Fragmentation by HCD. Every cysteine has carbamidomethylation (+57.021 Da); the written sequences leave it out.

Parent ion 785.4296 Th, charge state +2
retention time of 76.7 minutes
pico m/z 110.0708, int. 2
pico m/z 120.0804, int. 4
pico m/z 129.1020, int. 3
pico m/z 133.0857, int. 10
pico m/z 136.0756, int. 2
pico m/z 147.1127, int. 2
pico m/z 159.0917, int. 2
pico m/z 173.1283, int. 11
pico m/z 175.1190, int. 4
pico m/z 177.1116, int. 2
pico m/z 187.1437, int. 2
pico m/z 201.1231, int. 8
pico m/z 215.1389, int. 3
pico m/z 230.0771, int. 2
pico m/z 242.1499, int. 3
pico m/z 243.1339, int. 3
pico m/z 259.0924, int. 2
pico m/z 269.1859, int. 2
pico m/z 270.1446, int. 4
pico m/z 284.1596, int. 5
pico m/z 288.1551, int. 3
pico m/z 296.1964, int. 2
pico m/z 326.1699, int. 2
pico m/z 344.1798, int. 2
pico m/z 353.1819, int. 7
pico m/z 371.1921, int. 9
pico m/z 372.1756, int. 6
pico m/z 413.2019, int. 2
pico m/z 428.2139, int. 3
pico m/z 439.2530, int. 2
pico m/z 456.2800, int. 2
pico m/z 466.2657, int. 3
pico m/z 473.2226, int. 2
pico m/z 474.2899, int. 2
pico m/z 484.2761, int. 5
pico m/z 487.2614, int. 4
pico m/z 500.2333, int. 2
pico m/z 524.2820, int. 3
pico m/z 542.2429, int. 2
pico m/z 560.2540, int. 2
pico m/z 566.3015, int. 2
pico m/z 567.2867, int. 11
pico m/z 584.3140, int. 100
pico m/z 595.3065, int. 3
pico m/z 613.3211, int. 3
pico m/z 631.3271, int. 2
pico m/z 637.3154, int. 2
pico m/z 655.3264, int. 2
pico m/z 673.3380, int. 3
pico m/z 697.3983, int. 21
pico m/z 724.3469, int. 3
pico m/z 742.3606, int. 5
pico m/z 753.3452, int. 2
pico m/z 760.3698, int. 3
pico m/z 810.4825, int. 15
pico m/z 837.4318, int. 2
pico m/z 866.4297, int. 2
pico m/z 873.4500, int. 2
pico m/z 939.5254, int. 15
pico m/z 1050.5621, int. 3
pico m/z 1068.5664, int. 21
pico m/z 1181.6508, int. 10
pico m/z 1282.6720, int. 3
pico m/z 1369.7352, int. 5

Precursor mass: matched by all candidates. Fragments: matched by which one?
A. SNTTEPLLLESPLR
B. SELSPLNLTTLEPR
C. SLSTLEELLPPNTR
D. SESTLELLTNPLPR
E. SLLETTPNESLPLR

SLSTLEELLPPNTR, listed as C. Matches (b and y ions) = 2 for A, 1 for B, 14 for C, 5 for D and 4 for E.

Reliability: 99%
Peak identities:
173.1283 a2
175.1190 y1
187.1437 internal TL-CO
201.1231 b2
215.1389 internal TL
243.1339 internal LE
259.0924 internal EE
270.1446 b3-H2O
288.1551 b3
326.1699 internal TLE-H2O
344.1798 internal TLE
371.1921 b4-H2O
372.1756 internal LEE
473.2226 internal TLEE
484.2761 b5-H2O
487.2614 y4
566.3015 y5-H2O
567.2867 y5-NH3
584.3140 y5
613.3211 b6-H2O
631.3271 b6
697.3983 y6
742.3606 b7-H2O
760.3698 b7
810.4825 y7
873.4500 b8
939.5254 y8
1050.5621 y9-H2O
1068.5664 y9
1181.6508 y10
1369.7352 y12